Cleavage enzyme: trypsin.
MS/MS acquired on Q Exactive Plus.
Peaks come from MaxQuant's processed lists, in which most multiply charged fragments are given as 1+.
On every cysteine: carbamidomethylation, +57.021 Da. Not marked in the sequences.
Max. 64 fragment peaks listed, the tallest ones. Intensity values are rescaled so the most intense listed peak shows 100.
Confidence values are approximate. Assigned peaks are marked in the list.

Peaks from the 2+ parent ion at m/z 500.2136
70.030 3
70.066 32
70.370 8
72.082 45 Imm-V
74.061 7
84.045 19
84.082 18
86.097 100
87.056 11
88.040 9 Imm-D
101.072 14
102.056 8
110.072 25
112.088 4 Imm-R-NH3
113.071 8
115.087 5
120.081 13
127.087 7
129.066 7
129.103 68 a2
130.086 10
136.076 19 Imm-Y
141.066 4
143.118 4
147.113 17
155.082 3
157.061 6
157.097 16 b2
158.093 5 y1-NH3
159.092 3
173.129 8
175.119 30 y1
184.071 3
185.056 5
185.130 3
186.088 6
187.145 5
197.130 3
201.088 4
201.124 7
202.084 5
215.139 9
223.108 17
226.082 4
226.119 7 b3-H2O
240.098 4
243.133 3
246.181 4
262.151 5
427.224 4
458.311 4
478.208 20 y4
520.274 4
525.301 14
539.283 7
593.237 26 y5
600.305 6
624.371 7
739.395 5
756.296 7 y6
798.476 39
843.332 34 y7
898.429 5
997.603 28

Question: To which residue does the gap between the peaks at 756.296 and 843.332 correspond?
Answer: The spacing of 87.036 matches serine (S), whose residue mass is 87.032.

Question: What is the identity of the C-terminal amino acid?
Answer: R (arginine).

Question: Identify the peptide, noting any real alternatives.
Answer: GVSYDGMDR (confidence 99%)

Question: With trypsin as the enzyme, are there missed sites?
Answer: Missed sites: 0.

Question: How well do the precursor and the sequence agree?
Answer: With a calculated m/z of 500.2136, the error comes to -0.1 ppm.

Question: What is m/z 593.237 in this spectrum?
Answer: That peak, m/z 593.237, is y5: the last 5 residues (DGMDR), charge 1+.

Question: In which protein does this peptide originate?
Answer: Winged helix family two component transcriptional regulator (rstA, A0A156TW32), residues 202 to 210 (shared; other genes: 6).